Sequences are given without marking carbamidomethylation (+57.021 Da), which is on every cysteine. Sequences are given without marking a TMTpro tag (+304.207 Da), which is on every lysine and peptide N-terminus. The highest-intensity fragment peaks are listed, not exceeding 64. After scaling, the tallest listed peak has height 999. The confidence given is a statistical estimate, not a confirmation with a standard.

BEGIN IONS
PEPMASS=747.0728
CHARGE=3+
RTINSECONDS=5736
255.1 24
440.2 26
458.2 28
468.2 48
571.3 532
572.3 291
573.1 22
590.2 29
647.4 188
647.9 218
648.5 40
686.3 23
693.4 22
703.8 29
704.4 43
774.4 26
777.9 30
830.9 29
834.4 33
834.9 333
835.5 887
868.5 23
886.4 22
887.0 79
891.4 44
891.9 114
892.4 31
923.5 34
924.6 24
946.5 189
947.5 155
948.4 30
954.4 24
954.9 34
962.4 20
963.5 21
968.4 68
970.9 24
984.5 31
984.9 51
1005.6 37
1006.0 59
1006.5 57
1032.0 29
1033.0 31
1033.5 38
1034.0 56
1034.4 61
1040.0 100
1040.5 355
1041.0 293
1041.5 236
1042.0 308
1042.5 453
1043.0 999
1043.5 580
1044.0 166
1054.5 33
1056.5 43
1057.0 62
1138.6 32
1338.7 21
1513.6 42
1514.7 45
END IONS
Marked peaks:
458.2: y3 +WPR
571.3: y4 +L
686.3: y5 +D
946.5: y7 +LF
468.2: b1 +Y
647.4: b5++
703.8: b6++ +L
834.9: b8++ +FD
891.9: b9++ +L
984.5: b10++ +W
1033.0: b11++ +P
255.1: y2-NH3
Matches:
#1 YYDKDLFDLWPR, probability 99%
Error: -0.2 ppm
From protein: Putative carboxypeptidase (KY5_7109, A0A291QKS6)
Protein's organism: Streptomyces formicae
Neutral mass: 2238.197 Da

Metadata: The sample was obtained from Streptomyces formicae. Conditions of this sample: material: whole-cell biomass; medium: SFM agar; time: 5 days growth. The digesting enzyme was trypsin. Instrument = Orbitrap Eclipse; fragmentation = CID. Fragment m/z values are accurate only to about 0.5.